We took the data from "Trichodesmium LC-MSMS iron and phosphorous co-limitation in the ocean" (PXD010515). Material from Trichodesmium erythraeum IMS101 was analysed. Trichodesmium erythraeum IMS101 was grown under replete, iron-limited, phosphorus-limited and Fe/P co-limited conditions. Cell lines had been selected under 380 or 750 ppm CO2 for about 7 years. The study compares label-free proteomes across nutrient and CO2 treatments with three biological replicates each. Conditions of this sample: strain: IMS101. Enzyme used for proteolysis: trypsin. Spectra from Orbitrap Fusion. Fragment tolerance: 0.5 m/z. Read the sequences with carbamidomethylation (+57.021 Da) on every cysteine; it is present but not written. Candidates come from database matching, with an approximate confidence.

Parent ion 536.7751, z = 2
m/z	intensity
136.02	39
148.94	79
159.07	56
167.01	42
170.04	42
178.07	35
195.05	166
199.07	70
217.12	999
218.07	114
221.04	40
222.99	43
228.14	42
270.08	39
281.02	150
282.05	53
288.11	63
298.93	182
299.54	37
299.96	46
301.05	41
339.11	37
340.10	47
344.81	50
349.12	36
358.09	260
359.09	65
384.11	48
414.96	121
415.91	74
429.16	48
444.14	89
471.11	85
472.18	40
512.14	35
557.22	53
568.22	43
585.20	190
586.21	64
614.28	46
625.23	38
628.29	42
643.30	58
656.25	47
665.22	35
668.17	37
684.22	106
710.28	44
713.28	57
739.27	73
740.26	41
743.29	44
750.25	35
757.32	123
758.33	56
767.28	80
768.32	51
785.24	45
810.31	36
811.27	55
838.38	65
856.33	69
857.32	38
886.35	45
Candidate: GHYLNVTAPT
Conf.: 99%
Could also be: nothing close
Mods: none
Precursor mass error: +0.7 ppm
Share of listed intensity explained: 55%
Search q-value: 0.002
Observed mass: 1071.536 Da
Residues whose order the peaks leave open: G1-H2, P9-T10
Fragment assignments:
Imm-Y 136.02
a2 167.01
b2 195.05
y2-H2O 199.07
y2 217.12
y3-H2O 270.08
y3 288.11
b3-H2O 340.10
b3 358.09
b3 isotope 359.09
b4 471.11
a5 557.22
b5-NH3 568.22
b5 585.20
b5 isotope 586.21
a6 656.25
b6 684.22
a7 757.32
b7-H2O 767.28
b7 785.24
b8-H2O 838.38
b8 856.33
b8 isotope 857.32